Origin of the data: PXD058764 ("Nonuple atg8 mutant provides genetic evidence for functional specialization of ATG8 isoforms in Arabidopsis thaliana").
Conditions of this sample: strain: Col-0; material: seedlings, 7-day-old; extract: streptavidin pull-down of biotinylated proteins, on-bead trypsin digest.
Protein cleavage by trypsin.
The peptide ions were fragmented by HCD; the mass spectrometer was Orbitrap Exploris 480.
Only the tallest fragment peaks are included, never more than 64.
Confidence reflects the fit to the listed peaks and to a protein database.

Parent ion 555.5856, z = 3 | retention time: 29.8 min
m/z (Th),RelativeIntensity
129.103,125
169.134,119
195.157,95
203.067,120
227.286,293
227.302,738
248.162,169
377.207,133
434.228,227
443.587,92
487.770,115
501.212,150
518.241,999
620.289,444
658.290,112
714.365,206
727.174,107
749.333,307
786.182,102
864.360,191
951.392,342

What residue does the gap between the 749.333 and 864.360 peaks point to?
The match is aspartate (D): gap 115.027, residue mass 115.027.

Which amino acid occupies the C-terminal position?
Lysine, i.e. K.

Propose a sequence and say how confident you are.
KGSNMPVSDEGEGETK
Posterior probability: 99%

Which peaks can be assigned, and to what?
- 248.162: y2
- 377.207: y3
- 434.228: y4
- 620.289: y6
- 749.333: y7
- 864.360: y8
- 951.392: y9
- 518.241: b5
- 714.365: b7
- 129.103: y1-H2O
- 501.212: b5-NH3
- 203.067: int. SD

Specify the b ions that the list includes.
b5 and b7.

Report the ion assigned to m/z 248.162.
That's y2 at m/z 248.162, in other words the last 2 residues (TK), charge 1+.

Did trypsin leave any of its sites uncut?
The chain stayed uncut after K1, which makes 1.